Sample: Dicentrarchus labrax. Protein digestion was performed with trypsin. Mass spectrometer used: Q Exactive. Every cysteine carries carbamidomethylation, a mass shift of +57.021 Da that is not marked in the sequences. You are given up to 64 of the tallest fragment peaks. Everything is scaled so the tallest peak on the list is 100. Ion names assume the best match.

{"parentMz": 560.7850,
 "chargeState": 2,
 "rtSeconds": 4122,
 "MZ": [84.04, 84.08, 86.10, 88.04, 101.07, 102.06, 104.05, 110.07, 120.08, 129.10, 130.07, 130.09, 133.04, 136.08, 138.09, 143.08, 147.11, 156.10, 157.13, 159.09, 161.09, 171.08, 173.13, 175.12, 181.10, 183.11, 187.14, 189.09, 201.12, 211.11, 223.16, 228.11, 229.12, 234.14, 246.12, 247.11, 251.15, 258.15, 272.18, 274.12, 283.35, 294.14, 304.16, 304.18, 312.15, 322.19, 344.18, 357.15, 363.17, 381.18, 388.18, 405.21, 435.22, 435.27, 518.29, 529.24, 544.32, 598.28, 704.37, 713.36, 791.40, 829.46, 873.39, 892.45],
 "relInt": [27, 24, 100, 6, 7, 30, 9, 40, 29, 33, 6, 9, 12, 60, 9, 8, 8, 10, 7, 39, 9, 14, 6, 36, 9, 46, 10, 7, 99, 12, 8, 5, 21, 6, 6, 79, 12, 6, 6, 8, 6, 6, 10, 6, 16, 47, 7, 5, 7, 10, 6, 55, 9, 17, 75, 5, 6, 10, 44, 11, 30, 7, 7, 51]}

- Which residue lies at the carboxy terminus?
  Arginine, written R.

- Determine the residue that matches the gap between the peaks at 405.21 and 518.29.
  The gap comes to 113.08. The residue that fits is leucine or isoleucine (L/I), residue mass 113.08.

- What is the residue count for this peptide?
  Number of residues: 9.

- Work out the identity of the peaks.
  84.04 [E-H2O immonium], 86.10 [L/I immonium], 102.06 [a1], 159.09 [W immonium], 161.09 [internal TS-CO], 171.08 [internal TS-H2O], 175.12 [y1], 189.09 [internal TS], 201.12 [a2], 211.11 [b2-H2O], 229.12 [b2], 246.12 [internal SW-CO], 274.12 [internal SW], 304.16 [y2], 312.15 [b3-H2O], 344.18 [y5-NH3++], 388.18 [y3-NH3], 405.21 [y3], 518.29 [y4], 704.37 [y5], 791.40 [y6], 892.45 [y7]

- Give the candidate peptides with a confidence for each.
  EVTSWITER, 0.99

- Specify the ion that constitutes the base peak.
  The identity of the m/z 86.10 peak is L/I immonium: the immonium ion of leucine or isoleucine.

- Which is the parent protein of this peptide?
  Monoglyceride lipase (mgll, A0A8P4K2Q7), residues 286 to 294.